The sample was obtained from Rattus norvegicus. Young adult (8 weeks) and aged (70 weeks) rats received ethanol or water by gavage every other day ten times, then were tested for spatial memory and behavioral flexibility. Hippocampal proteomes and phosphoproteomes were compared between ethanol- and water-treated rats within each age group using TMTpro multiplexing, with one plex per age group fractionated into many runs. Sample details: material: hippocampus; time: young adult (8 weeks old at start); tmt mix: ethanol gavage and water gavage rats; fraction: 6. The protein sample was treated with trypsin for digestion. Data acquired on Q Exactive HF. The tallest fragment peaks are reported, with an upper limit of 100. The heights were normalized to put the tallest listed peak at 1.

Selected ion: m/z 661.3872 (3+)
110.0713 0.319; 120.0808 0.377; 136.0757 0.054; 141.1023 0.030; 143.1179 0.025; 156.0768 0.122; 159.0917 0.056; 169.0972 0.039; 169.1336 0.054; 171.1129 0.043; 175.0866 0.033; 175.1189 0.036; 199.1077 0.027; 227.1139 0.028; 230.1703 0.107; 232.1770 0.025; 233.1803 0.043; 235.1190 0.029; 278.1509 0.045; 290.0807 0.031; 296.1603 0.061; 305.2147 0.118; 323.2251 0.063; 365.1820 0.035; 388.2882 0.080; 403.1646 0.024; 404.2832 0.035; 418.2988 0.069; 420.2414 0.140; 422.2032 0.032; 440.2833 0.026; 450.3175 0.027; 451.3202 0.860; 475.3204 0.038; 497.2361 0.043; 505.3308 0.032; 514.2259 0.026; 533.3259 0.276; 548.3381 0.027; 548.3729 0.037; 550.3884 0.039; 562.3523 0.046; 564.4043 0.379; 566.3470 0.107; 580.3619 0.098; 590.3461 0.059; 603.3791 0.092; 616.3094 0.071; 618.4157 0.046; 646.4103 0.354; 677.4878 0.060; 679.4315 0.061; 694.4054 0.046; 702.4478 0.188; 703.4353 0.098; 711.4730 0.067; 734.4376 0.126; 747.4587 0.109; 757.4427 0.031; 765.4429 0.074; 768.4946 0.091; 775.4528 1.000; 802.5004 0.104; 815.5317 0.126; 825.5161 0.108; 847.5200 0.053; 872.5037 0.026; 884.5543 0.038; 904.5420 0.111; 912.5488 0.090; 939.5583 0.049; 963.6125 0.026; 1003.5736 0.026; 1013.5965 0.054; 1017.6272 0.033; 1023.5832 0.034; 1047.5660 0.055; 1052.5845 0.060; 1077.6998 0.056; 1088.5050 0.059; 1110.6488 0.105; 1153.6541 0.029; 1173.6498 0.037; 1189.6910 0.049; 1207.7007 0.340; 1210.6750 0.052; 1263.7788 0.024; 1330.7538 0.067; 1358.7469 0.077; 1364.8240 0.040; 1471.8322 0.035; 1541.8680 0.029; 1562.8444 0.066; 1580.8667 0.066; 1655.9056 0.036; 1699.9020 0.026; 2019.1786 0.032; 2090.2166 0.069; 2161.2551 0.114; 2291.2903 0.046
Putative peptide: (tmtpro)-DLLEPPTSGGFLK(tmtpro)
Confidence: 0.50
Not ruled out: (tmtpro)-DILEPPTSGGFLK(tmtpro), 0.50
These differ only by I and L, which have the same mass.
Precursor neutral mass: 1981.140 Da
Fragment assignments, assuming the first: 775.4528 (b4); 451.3202 (y1); 564.4043 (y2); 120.0808 (imm(F)); 646.4103 (b3); 1207.7007 (y9); 533.3259 (b2); 420.2414 (b1); 305.2147 (cleaved tag); 747.4587 (a4); 825.5161 (y5); 1110.6488 (y8); 768.4946 (y4); 912.5488 (y6); 711.4730 (y3); 296.1603 (int PPT); 1013.5965 (y7); 1189.6910 (y9-H2O); 618.4157 (a3); 278.1509 (int PPT-H2O); 497.2361 (int PPTSGG); 171.1129 (int PT-CO); 505.3308 (a2); 757.4427 (b4-H2O); 199.1077 (int PT); 872.5037 (b5)